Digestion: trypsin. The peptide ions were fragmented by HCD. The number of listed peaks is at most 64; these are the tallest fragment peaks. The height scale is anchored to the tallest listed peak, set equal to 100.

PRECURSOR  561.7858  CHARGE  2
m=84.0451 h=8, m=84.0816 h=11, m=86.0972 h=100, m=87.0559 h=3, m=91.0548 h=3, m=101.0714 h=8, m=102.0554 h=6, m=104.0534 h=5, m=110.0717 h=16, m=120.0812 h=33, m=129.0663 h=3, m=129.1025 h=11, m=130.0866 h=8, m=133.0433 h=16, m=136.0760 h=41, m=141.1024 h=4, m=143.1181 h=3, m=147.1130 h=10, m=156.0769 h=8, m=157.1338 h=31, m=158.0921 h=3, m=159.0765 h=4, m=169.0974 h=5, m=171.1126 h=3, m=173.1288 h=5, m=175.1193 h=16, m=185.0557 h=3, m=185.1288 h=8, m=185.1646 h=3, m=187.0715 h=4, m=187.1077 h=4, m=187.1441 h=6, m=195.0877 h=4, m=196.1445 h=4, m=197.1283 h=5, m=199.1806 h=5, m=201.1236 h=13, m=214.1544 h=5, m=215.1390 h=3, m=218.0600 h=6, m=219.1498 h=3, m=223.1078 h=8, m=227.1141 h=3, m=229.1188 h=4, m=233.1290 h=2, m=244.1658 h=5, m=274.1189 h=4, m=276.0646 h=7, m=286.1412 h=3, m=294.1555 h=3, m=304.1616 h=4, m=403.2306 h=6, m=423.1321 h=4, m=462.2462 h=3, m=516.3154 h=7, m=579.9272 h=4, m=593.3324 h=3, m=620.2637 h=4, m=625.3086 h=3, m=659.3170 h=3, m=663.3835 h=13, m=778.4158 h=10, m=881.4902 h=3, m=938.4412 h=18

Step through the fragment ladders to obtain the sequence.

Precursor: m/z 561.7858; charge: 2+; neutral mass: 1121.557 Da.

From the C-terminus, the y series, with water plus one proton (19.018) as its origin:
y1 175.1193: +156.1015 = R
y2 304.1616: +129.0423 = E
y3 403.2306: +99.0690 = V
y4 516.3154: +113.0848 = L/I
y5 663.3835: +147.0681 = F
y6 778.4158: +115.0323 = D
y7 938.4412: +160.0254 = C(+57.02)
Going from the last y ion to the whole peptide (MH+): 184.12 = maybe A + L/I; order not shown

Partial sequence: [184.12]C(+57.02)DFLVER. L = Leu or Ile.

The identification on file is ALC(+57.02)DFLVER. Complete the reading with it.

AL accounts for the 184.12 gap (calc. 184.121).
The peptide's calculated mass is 1121.554 Da.

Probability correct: 99%
Peak assignments:
- 84.0451: E-18 immonium
- 86.0972: L/I immonium
- 102.0554: E immonium
- 120.0812: F immonium
- 133.0433: C(cam) immonium
- 157.1338: a2
- 158.0921: y1-17
- 175.1193: y1
- 185.1288: b2
- 201.1236: int(VE-28)
- 229.1188: int(VE)
- 276.0646: int(C(+57.02)D)
- 304.1616: y2
- 403.2306: y3
- 423.1321: int(C(+57.02)DF)
- 516.3154: y4
- 663.3835: y5
- 778.4158: y6
- 938.4412: y7